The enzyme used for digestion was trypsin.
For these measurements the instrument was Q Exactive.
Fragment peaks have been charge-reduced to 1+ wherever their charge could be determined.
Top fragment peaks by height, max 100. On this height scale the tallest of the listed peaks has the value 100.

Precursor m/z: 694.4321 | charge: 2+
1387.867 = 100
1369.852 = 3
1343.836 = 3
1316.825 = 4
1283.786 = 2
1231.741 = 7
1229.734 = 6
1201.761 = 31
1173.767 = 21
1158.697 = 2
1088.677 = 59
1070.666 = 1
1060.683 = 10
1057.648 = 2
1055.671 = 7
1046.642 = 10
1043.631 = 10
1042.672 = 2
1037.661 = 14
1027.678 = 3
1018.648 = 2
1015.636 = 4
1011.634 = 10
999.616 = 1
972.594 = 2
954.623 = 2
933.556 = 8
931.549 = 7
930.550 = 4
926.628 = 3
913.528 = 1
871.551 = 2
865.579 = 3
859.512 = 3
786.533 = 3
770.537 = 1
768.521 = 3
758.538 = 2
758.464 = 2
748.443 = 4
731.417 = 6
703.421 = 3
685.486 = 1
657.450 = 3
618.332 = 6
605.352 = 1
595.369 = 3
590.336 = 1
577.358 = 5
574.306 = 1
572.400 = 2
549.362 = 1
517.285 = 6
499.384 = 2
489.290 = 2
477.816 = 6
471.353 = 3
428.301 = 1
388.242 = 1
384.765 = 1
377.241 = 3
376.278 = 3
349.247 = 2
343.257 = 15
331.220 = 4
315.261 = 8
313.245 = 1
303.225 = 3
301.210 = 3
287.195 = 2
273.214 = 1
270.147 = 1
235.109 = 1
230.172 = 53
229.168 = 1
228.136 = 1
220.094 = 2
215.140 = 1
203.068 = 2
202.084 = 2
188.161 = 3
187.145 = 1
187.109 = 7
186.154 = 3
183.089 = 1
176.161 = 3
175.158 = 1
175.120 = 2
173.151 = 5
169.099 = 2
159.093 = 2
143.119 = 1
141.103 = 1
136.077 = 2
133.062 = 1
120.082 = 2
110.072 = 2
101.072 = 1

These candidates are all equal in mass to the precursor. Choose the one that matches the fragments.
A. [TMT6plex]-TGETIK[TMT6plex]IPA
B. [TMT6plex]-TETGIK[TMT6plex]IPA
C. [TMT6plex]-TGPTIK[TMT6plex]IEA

Option A.

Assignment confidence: almost certain
Ion assignments: y2-H2O = 169.099, y2 = 187.109, intact tag = 230.172, a1 = 303.225, b1 = 331.220, b2 = 388.242, a3 = 489.290, b3 = 517.285, int TIK[TMT6plex] = 572.400, a4 = 590.336, b4 = 618.332, y4 = 657.450, int TIK[TMT6plex]I = 685.486, a5 = 703.421, b5 = 731.417, y5 = 770.537, y8 = 1057.648, a6 = 1060.683, b6-H2O = 1070.666, b6 = 1088.677, a7 = 1173.767, b7 = 1201.761, prec = 1387.867